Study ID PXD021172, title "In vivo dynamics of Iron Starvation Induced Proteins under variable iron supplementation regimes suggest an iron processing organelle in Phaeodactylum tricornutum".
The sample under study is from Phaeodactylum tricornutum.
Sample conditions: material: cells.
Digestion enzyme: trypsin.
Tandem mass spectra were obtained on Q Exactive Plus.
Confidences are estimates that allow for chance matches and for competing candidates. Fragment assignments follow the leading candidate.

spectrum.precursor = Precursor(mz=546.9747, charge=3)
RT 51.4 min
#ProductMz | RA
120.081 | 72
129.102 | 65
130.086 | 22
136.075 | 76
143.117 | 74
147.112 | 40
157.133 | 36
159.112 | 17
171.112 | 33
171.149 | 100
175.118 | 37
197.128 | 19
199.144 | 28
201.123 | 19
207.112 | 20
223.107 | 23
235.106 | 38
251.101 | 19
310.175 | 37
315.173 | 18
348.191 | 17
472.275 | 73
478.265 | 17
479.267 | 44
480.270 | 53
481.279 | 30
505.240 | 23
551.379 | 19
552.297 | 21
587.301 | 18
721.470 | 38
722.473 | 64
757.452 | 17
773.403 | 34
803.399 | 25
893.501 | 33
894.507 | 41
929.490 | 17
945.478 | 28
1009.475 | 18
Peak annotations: 147.11: y1, 472.28: y4, 587.30: y5, 773.40: y7, 929.49: y9, 129.10: y1-H2O, 130.09: y1-NH3, 157.13: a2
Assignment: ALNAQIVGVSVDPVEK (confidence 90%)
Theoretical neutral mass: 1637.8988 Da
Precursor error: +2.1 ppm
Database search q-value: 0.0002
Source protein: thioredoxin-dependent peroxiredoxin (PTTT1_LOCUS13600, A0A8J9SIE3)
Location: 116-131
Organism: Phaeodactylum tricornutum
Measured neutral mass: 1637.902 Da
Stretches of unproven order: A1-V7, G8-V9, S10-V11, P13-E15